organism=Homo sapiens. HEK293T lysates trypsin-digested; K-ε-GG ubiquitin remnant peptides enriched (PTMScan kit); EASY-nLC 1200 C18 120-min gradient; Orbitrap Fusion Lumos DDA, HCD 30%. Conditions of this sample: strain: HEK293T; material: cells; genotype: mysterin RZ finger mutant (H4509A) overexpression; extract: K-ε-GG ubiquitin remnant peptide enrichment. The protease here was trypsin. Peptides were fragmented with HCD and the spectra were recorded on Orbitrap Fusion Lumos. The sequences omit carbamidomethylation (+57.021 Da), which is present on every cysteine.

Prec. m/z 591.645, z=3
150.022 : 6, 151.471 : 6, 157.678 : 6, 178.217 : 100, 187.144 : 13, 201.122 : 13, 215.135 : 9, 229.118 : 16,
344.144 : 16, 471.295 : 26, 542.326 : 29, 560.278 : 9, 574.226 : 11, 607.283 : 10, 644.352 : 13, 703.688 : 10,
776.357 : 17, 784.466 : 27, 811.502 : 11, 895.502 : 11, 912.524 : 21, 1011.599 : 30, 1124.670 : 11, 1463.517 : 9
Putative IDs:
1. LDDMSSIVQK[GG]APNLK (very high, 99%)
Mods: a diglycine remnant of ubiquitin on K10
Chemical formula: C75H129N21O26S
Calculated monoisotopic mass: 1771.9138 Da
Source protein: Nuclear RNA export factor 1 (NXF1, Q9UBU9)
Location: 280-294
Residues whose order the peaks leave open: L1-D2, M4-S6, P12-K15
Explained peaks: {"a2": 201.122, "b2": 229.118, "b3": 344.144, "y4": 471.295, "y5": 542.326, "y6": 784.466, "y7-17": 895.502, "y7": 912.524, "y8": 1011.599, "y9": 1124.670}